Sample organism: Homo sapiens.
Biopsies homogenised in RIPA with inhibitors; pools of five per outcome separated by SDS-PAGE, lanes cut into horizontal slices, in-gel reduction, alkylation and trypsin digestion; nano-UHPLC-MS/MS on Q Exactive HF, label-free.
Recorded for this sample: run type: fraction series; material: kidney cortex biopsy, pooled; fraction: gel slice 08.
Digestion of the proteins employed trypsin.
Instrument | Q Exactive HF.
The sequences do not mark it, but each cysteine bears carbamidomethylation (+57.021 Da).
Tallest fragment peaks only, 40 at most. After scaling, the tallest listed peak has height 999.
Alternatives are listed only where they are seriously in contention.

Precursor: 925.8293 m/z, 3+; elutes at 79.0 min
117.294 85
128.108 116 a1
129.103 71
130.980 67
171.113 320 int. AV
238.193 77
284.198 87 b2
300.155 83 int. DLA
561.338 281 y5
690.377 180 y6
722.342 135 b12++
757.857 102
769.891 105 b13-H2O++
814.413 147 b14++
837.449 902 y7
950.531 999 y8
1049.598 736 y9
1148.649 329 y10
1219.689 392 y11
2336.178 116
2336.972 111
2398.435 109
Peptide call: [+42.0106]-IKEDEDDKTVLDLAVVLFETATLR
How sure: 0.35
Neutral mass: 2774.466 Da